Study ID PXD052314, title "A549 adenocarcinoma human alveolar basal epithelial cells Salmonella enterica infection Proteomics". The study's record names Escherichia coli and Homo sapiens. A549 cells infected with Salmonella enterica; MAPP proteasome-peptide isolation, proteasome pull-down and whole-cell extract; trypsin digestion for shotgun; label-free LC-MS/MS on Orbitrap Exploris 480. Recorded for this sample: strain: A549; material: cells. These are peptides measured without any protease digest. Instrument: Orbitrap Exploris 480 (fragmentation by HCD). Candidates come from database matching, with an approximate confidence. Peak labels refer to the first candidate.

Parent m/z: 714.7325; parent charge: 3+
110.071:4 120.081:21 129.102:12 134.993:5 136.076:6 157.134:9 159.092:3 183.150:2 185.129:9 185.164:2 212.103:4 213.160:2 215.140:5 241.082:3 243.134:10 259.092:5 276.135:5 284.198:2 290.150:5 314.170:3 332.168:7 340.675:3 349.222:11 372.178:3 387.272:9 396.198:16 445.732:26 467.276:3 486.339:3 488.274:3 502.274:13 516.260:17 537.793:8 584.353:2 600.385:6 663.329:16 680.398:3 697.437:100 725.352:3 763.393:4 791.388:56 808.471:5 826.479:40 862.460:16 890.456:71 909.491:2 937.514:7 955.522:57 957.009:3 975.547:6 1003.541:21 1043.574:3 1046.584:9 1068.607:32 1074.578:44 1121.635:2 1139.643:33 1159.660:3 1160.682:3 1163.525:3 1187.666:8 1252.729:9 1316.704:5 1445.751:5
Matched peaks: [(120.081, "imm(F)"), (157.134, "int LA-CO"), (185.129, "int LA"), (212.103, "int PN"), (213.160, "y2-H2O"), (215.140, "int LE-CO"), (241.082, "int EE-H2O"), (243.134, "int LE"), (259.092, "int EE"), (276.135, "int FQ"), (284.198, "int VLA"), (314.170, "int ALE"), (332.168, "b5^2"), (349.222, "y6^2"), (372.178, "int LEE"), (387.272, "y3"), (396.198, "b6^2"), (445.732, "b7^2"), (467.276, "int PNVR"), (486.339, "y4"), (502.274, "b8^2"), (516.260, "b4"), (537.793, "b9^2"), (600.385, "y5"), (663.329, "b5"), (697.437, "y6"), (763.393, "b13-NH3^2"), (791.388, "b6"), (808.471, "y7-H2O"), (826.479, "y7"), (862.460, "a7"), (890.456, "b7"), (937.514, "y8-H2O"), (955.522, "y8"), (975.547, "a8"), (1003.541, "b8"), (1046.584, "a9"), (1068.607, "y9"), (1074.578, "b9"), (1121.635, "y10-H2O"), (1139.643, "y10"), (1159.660, "a10"), (1187.666, "b10"), (1252.729, "y11"), (1316.704, "b11"), (1445.751, "b12")]
Best candidate: RDMLFQVLALEEPNVRVL (99%)
PTMs: none | Formula: C96H160N26O27S | Monoisotopic mass: 2141.1667 Da | Mass error: +4.2 ppm | Backbone bonds with an ion: 12 of 17 | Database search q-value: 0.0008 | Protein: Sepiapterin reductase (SPR, P35270) | Position in protein: 177-194 | Species: Homo sapiens | Order taken from the database: R1-L4, R16-L18